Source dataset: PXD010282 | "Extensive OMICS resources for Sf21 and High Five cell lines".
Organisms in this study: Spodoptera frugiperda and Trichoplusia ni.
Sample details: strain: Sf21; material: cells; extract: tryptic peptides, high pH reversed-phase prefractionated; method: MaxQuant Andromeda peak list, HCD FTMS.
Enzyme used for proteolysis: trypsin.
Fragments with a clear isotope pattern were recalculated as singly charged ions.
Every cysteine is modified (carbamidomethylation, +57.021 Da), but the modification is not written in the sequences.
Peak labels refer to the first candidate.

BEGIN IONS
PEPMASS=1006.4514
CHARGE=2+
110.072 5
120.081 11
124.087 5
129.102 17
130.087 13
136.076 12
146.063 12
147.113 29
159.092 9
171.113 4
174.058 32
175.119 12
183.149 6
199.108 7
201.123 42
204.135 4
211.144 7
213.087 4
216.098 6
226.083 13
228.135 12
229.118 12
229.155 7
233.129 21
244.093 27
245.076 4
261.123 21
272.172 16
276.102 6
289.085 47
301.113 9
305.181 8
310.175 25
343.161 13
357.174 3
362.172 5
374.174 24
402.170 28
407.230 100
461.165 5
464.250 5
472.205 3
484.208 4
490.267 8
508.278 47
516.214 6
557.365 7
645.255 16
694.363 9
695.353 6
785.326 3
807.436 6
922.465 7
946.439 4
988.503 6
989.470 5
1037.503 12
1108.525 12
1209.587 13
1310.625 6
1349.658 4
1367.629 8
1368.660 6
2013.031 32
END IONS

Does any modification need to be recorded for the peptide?
Yes, modified as follows: acetylation on the N-terminus.

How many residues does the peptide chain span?
17 residues.

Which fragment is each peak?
{"y1 +K": 147.113, "y2 +Y": 310.175, "y3 +P": 407.230, "y4 +T": 508.278, "y5 +W": 694.363, "y6 +L": 807.436, "y7 +D": 922.465, "y8 +D": 1037.503, "y9 +A": 1108.525, "y10 +T": 1209.587, "y11 +T": 1310.625, "y12 +G": 1367.629, "b1 +[Acetyl]-M": 174.058, "b2 +D": 289.085, "b3 +I": 402.170, "b4 +N": 516.214, "b5 +E": 645.255, "y1-H2O": 129.102, "y1-NH3": 130.087, "y4-H2O": 490.267, "a1": 146.063, "a3": 374.174, "internal TP-CO": 171.113, "internal TP": 199.108, "internal DI-CO": 201.123, "internal NE-CO": 216.098, "internal NE-H2O": 226.083, "internal IN": 228.135, "internal DI": 229.118, "internal PY-CO": 233.129, "internal NE": 244.093, "internal PY": 261.123, "internal NEG": 301.113, "internal DIN": 343.161, "internal INE": 357.174, "internal TPY": 362.172, "internal DINE": 472.205, "imm(Y)": 136.076, "imm(W)": 159.092}

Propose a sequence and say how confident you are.
1. [Acetyl]-MDINEGTTADDLWTPYK (0.99)

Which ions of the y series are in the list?
y1, y2, y3, y4, y5, y6, y7, y8, y9, y10, y11 and y12.

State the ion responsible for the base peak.
That peak, m/z 407.230, is y3: the last 3 residues (PYK), charge 1+.